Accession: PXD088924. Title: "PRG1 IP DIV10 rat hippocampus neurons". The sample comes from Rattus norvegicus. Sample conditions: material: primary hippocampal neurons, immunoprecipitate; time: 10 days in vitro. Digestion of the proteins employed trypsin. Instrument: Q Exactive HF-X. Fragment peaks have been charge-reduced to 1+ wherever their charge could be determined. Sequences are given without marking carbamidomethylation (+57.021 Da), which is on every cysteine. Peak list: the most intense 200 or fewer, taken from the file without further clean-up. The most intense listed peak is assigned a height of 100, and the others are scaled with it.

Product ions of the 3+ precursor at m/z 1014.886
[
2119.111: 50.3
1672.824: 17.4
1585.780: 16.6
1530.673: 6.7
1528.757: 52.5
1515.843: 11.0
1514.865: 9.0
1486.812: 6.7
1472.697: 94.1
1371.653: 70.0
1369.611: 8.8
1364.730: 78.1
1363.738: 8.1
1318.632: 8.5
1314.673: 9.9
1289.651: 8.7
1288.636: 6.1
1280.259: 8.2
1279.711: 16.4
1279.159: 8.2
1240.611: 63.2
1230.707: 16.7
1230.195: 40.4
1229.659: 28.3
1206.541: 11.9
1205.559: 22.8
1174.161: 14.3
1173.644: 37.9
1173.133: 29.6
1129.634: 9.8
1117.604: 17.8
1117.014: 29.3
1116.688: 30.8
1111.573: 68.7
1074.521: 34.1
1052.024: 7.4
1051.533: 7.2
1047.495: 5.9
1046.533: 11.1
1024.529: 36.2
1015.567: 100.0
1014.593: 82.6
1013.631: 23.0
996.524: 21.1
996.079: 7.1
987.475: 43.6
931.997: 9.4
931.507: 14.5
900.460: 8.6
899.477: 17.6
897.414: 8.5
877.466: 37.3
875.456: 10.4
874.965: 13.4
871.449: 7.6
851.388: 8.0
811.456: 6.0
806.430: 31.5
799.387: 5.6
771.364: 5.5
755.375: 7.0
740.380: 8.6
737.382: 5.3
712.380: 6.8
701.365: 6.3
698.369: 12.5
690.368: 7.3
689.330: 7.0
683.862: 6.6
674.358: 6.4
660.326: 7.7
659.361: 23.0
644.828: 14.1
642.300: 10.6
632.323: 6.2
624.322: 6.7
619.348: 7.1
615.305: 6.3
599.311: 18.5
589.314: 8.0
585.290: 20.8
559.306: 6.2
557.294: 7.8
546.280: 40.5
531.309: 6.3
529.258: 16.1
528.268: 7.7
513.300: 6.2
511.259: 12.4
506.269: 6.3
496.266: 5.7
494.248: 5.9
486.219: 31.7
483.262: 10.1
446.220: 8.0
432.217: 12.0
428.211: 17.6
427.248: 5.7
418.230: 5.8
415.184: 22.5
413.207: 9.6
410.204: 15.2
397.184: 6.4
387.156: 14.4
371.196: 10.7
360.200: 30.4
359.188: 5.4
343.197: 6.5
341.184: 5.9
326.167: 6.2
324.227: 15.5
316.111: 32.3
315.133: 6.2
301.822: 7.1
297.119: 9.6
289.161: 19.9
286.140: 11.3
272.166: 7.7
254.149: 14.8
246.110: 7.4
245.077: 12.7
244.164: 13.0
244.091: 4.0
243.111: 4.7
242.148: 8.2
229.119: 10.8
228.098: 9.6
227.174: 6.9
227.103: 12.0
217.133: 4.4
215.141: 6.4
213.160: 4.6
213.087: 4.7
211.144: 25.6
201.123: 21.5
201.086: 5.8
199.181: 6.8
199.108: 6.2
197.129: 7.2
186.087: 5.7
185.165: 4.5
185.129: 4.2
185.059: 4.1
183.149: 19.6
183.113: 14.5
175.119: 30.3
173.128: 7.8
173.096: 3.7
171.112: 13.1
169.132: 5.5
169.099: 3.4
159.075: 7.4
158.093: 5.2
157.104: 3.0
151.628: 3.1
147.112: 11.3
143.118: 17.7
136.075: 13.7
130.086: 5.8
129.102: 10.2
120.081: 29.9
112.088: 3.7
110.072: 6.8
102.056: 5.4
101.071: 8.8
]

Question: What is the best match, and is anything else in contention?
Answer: AVDEAVILLQEIGVLDQREYLTTLGQR
Probability correct: 0.99
Other candidates: -

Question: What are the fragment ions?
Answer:
y11: 1364.730
y18: 2119.111
y20^2 isotope: 1173.644
internal-DEA: 316.111
b5: 486.219
y3: 360.200
y1: 175.119
y20^2: 1173.133
b4: 415.184
b6: 585.290
a2: 143.118
internal-QEIG: 428.211
y16^2: 931.507
Y immonium: 136.075
y15^2: 874.965
b2: 171.112
b7: 698.369
b3: 286.140
Q immonium: 101.071
y12^2: 740.380
y5-17: 557.294
y18-17^2: 1051.533
y11-17^2: 674.358
b8: 811.456
E immonium: 102.056
y1-17: 158.093
R-17 immonium: 112.088

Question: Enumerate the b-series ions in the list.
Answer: b2, b3, b4, b5, b6, b7 and b8.